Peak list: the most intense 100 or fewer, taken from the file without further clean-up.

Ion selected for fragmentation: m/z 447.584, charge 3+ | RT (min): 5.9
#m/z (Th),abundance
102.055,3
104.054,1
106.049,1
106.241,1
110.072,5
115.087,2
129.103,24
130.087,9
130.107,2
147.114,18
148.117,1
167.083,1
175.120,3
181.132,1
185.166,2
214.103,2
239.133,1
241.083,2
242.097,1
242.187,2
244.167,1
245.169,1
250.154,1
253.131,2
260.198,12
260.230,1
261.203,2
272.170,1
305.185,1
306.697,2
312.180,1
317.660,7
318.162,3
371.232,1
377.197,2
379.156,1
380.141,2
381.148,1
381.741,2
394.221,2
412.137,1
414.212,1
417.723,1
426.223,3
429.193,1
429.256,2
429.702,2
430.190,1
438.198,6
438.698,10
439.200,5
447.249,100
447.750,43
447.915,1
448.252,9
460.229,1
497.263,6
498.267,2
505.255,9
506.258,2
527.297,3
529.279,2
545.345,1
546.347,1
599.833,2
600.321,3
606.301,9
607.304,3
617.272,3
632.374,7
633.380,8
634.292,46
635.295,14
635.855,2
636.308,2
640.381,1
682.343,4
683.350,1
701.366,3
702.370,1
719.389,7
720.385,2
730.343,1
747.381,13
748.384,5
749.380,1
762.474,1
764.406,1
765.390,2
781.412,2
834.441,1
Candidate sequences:
- AADRIITASHSAK [almost certain]
Modified residues: none
Molecular formula: C56H97N19O19
Cleavages seen: 8 of 12
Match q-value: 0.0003
Protein match: Glycosyl transferase, family 1 (DEACI_0193, A0A8S0XUM2)
Protein positions: 140-152
Taxon: Acididesulfobacillus acetoxydans
Measured neutral mass: 1339.730 Da
Stretches of unproven order: D3-R4, S9-H10, S11-A12
Peak annotations: Imm-H = 110.072, a2 = 115.087, y1-H2O = 129.103, y1-NH3 = 130.087, y1-H2O 13C = 130.107, y1 = 147.114, y1 13C = 148.117, y3 = 305.185, b6-NH3²⁺ = 312.180, b4 = 414.212, b5 = 527.297, y5 = 529.279, y11²⁺ = 599.833, y6 = 600.321, b6 = 640.381, y7 = 701.366, y7 13C = 702.370

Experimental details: Taxonomy: Acididesulfobacillus acetoxydans. Recorded for this sample: strain: DSM 29876; material: cells; medium: anoxic basal medium with glycerol and yeast extract; time: mid-exponential phase; treatment: nitrate as electron acceptor (20 mM nitrate). Digestion was done with trypsin. The instrument was Orbitrap Exploris 480, and the fragmentation method was HCD.